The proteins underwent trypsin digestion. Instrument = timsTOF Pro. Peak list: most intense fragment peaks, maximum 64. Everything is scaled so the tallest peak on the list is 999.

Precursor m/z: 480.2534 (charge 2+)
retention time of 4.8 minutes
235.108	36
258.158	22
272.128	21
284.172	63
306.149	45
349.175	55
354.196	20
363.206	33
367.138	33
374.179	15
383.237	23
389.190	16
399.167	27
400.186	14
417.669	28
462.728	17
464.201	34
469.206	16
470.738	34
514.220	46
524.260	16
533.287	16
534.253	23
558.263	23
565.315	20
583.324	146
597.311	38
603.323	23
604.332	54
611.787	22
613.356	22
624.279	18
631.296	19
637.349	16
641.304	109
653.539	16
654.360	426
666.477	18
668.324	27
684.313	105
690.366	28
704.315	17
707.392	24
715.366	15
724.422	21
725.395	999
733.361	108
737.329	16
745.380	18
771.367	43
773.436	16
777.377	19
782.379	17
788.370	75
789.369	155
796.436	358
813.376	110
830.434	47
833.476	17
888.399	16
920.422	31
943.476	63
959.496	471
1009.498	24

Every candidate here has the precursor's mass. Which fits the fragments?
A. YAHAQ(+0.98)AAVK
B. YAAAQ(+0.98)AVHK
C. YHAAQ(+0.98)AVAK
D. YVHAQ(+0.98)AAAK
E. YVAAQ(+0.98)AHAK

Answer: B
A count of matched b and y ions gives 5 for A, 10 for B, 2 for C, 2 for D and 3 for E.

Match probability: 0.98
Interpreted peaks:
235.108 b2
284.172 y2
306.149 b3
363.206 y7²⁺
383.237 y3
583.324 y5
654.360 y6
725.395 y7
796.436 y8
813.376 b8
959.496 prec